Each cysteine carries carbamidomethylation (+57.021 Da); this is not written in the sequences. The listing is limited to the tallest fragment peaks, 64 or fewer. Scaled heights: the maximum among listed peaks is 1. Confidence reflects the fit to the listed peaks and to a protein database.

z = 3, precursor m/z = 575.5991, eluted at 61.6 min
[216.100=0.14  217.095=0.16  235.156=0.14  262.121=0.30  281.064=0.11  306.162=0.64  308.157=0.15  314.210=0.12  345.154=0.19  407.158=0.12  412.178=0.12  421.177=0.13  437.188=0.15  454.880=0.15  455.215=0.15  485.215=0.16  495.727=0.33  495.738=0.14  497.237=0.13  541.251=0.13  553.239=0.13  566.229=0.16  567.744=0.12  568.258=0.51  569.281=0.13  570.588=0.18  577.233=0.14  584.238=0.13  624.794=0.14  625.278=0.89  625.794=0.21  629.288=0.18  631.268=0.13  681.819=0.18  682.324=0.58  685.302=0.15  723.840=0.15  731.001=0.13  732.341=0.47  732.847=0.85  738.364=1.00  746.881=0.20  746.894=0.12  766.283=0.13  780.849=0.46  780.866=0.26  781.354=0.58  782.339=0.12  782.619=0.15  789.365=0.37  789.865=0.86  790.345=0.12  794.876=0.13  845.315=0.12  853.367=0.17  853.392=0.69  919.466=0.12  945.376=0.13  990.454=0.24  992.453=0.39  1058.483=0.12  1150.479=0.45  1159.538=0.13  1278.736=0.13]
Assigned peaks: 306.162 y2+, 568.258 y4+, 738.364 y6+, 853.392 y7+, 990.454 y8+, 495.727 y8++, 1150.479 y9+, 625.278 y10++, 681.819 y11++, 454.880 y11+++, 732.341 y12++, 789.365 y13++, 262.121 b2+, 723.840 y12-NH3++, 780.849 y13-NH3++, 345.154 b3-H2O+, 485.215 b8-H2O++, 216.100 internal NT, 314.210 internal TLV, 455.215 y11+++ M+1, 781.354 y13-NH3++ M+1
Peptide: FNTLVCHDGLFDMR (very strong)
Elemental formula: C75H113N21O22S2 | Calculated monoisotopic mass: 1723.7810 Da | Matched intensity: 50% | Cleavages seen: 10 of 13 | Stretches of unproven order: G9-L10, F11-D12, M13-R14

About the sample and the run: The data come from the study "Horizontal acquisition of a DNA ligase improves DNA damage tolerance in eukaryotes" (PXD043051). The sample was obtained from Adineta vaga. The sample: material: whole animal soluble protein extract. Digestion of the proteins employed trypsin. The instrument was timsTOF Pro.